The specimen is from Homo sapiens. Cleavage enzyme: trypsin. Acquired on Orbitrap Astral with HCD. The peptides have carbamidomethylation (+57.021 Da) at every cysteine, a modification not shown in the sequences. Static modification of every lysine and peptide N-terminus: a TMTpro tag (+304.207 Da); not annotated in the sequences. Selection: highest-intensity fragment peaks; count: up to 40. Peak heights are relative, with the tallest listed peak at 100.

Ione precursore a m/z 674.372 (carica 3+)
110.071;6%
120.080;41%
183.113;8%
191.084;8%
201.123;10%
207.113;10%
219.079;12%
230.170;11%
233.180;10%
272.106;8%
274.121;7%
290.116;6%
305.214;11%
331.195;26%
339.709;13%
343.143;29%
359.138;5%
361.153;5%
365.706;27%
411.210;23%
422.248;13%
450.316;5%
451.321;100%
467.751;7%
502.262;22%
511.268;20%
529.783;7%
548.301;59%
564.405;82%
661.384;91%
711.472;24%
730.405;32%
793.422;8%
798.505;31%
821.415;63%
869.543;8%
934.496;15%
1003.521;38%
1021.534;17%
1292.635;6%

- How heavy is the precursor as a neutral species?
  2020.094 Da, where the mass equals 3 times (m/z − 1.00728).

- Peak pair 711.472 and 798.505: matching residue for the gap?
  The step is 87.033; serine (S) has residue mass 87.032 and matches it.

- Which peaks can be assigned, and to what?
  imm. F at 120.080 | LS-H2O internal at 183.113 | SM-CO internal at 191.084 | LS internal at 201.123 | SM internal at 219.079 | SMA-H2O internal at 272.106 | LC internal at 274.121 | SMA internal at 290.116 | whole tag at 305.214 | CLS-H2O internal at 343.143 | CLS internal at 361.153 | y1 at 451.321 | b3 at 548.301 | y2 at 564.405 | b4 at 661.384 | y3 at 711.472 | y11-NH3^2 at 793.422 | y4 at 798.505 | b5 at 821.415 | y5 at 869.543 | b6 at 934.496 | b7-H2O at 1003.521 | b7 at 1021.534 | b10-H2O at 1292.635

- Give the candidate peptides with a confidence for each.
  GGELCLSMASFLK
Chance of being right: 99%
Runners-up: none in contention

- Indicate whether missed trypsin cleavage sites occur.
  The peptide contains none.

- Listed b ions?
  b3, b4, b5, b6 and b7.

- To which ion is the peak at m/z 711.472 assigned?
  At m/z 711.472: y3, corresponding to the last 3 residues (FLK), charge 1+.

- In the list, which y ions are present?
  y1, y2, y3, y4 and y5.